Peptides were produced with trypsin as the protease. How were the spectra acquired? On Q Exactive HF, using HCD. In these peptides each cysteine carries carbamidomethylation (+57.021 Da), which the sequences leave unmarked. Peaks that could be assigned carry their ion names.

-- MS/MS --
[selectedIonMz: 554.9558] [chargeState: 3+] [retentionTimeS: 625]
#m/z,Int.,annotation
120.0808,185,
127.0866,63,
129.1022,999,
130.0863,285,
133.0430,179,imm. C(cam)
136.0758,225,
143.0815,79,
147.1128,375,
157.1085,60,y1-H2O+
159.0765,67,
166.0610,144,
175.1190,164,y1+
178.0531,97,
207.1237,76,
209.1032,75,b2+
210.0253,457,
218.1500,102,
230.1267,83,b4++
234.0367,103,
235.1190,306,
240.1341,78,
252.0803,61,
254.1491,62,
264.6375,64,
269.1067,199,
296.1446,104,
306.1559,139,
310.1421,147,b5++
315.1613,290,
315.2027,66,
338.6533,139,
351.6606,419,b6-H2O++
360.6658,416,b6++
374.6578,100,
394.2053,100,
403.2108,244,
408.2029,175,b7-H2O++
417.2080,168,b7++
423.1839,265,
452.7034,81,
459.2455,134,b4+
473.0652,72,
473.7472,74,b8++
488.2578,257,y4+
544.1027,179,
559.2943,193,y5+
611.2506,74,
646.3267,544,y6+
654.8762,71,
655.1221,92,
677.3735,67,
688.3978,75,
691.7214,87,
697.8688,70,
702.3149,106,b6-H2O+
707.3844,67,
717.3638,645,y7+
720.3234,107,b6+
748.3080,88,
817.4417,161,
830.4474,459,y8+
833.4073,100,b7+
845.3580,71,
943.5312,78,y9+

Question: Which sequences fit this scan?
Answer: HALHCTILASAGQQR
Assignment confidence: 0.99
Other candidates: nothing close